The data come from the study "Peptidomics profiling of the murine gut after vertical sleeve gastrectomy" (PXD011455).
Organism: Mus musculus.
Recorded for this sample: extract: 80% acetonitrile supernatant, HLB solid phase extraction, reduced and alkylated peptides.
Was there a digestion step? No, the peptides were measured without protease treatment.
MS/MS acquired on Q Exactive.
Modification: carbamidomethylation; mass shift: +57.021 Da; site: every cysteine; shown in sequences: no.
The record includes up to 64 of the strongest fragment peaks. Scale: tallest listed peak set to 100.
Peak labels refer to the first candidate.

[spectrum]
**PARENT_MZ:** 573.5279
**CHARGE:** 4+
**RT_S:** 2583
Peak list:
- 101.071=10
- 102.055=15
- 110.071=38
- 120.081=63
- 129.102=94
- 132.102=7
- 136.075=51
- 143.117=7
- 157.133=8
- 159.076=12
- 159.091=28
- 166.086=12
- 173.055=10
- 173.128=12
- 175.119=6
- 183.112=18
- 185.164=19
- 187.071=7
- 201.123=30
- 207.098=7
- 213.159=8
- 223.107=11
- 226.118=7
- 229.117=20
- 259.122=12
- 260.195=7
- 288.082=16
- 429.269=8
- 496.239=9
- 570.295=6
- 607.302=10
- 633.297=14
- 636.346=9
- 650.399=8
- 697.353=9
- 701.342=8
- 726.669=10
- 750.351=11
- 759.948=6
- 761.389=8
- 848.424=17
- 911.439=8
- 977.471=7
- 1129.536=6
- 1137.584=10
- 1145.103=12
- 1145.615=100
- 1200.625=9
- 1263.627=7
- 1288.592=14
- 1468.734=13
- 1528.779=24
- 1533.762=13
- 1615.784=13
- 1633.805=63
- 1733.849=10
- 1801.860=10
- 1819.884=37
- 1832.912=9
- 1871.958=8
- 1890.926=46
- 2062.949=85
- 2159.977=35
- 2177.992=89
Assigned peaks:
- 102.055: immonium E
- 110.071: immonium H
- 120.081: immonium F
- 159.076: internal DA-28
- 159.091: immonium W
- 166.086: y1
- 173.055: internal DG
- 187.071: internal DA
- 201.123: a2
- 229.117: b2
- 288.082: internal DGD
- 496.239: y4
- 607.302: y14^3+
- 633.297: y5
- 701.342: y11-17^2+
- 726.669: y18^3+
- 761.389: y6
- 848.424: y7
- 977.471: y8
- 1615.784: y13-18
- 1633.805: y13
- 1801.860: y14-18
- 1819.884: y14
- 1890.926: y15
- 2159.977: y18-18
- 2177.992: y18
Best match: LDGDAWTNRWVESKHKSDF (0.99)
Molecular formula: C102H147N29O32 | Precursor mass error: +2.5 ppm | Protein match: Calreticulin (Calr, P14211) | Protein positions: 28-46 | Organism: Mus musculus